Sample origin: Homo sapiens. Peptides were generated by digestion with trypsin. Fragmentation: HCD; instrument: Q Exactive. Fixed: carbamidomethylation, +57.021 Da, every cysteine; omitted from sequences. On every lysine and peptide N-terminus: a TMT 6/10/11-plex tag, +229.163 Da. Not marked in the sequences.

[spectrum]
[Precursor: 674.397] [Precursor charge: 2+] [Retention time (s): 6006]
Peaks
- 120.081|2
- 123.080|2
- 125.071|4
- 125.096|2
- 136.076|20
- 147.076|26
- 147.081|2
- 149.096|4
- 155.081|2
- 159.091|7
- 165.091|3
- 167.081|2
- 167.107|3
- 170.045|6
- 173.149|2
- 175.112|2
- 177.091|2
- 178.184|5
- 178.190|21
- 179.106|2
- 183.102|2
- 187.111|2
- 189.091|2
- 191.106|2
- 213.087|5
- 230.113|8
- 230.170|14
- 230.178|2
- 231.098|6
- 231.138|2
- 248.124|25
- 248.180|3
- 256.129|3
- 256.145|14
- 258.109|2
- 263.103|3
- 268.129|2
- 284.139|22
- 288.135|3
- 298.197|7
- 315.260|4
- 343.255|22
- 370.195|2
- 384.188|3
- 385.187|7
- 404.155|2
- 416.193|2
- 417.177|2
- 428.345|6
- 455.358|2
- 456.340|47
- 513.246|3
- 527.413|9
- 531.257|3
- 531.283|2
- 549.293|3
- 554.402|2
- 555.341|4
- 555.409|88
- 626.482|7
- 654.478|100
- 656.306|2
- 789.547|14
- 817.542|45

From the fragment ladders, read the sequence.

Charge 2+ and m/z 674.397 put the neutral mass of the precursor at 1346.779 Da.

With water plus a proton (19.018) as the starting point, the y ladder from the C-terminus reads:
y1 147.076: +128.058 = Q
y2 248.124: +101.048 = T
y4 531.257: +283.133 = possibly P + W
Last y ion to whole peptide (MH+): 816.53 = residues left unassigned

b ladder, starting at 1.007 for a proton, read from the N-terminus:
b1 343.255: +342.248 = L/I with the terminal +229.16
b2 456.340: +113.085 = L/I
b3 555.409: +99.069 = V
b4 654.478: +99.069 = V
b5 817.542: +163.064 = Y

So far the sequence reads LLVVY[gap 283.133]TQ, with masses in place of the unread parts. L is written for L/I.

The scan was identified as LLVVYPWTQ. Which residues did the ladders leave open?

283.133: PW, 283.132 by calculation
The peptide's calculated mass is 1346.780 Da.

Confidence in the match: near certain, 99%
Assignments: {"136.076": "immonium Y", "147.076": "y1", "159.091": "immonium W", "230.113": "y2-H2O", "230.170": "whole tag", "231.098": "y2-NH3", "248.124": "y2", "256.145": "int PW-CO", "284.139": "int PW", "288.135": "int WT", "315.260": "a1", "343.255": "b1", "385.187": "int PWT", "416.193": "y3-H2O", "417.177": "y3-NH3", "428.345": "a2", "456.340": "b2", "513.246": "y4-H2O", "527.413": "a3", "531.257": "y4", "555.409": "b3", "626.482": "a4", "654.478": "b4", "789.547": "a5", "817.542": "b5"}